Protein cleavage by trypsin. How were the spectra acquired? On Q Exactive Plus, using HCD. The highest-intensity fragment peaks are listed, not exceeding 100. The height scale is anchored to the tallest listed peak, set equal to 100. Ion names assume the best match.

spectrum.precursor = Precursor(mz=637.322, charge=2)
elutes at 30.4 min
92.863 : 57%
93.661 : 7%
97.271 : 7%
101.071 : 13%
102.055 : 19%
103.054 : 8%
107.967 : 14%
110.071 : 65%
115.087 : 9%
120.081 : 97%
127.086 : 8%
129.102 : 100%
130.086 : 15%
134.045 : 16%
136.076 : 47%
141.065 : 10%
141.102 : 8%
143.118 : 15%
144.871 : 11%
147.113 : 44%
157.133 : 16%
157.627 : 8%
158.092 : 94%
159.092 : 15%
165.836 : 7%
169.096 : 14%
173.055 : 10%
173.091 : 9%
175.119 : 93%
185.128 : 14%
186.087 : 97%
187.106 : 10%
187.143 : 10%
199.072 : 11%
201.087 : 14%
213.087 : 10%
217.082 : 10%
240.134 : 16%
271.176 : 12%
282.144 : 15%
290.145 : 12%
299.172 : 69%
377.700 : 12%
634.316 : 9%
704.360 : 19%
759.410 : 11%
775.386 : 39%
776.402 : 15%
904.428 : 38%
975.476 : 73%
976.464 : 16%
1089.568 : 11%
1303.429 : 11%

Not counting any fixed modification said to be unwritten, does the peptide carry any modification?
Nope.

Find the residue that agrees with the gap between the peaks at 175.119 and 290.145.
Subtraction gives 115.026, which matches the residue mass of aspartate (D) (115.027).

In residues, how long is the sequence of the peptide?
A total of 12 residues.

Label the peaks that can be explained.
mz,ion
175.12,y1 +R
290.15,y2 +D
704.36,y6
775.39,y7 +A
904.43,y8 +E
975.48,y9 +A
186.09,b2 +NA
299.17,b3 +L
282.14,b3-NH3
158.09,a2
271.18,a3
157.13,int AL-CO
173.09,int AT
185.13,int AL
201.09,int AE
102.06,imm E

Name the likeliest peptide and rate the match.
NALAEAATLEDR (confidence 0.99)

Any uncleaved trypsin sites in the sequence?
None.